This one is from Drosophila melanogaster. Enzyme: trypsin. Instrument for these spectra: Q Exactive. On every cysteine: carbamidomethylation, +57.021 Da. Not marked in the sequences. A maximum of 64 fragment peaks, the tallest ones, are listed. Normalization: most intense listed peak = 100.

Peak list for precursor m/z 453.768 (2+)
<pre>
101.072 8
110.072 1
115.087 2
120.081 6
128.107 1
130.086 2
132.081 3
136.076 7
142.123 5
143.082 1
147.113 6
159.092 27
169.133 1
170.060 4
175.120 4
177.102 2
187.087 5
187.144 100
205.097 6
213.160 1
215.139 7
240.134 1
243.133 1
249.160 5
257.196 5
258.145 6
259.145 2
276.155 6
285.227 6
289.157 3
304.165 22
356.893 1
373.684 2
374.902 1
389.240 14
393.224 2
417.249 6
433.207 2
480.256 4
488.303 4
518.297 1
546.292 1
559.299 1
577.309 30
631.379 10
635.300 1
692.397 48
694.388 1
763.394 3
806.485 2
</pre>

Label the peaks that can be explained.
a2 at 187.144; y6 at 692.397; GFV internal at 304.165; y3 at 389.240; b6 at 631.379; b2 at 215.139; GF internal at 205.097; y2 at 276.155; y1 at 147.113; Imm-F at 120.081; IGFV internal at 417.249; y2-H2O at 258.145; y4 at 488.303; y1-NH3 at 130.086; GF-CO internal at 177.102; b5 at 518.297; VL internal at 213.160; LE internal at 243.133

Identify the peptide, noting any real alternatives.
- TIGFVLEK 98%

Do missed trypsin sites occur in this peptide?
It has none.

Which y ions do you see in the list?
y1, y2, y3, y4 and y6.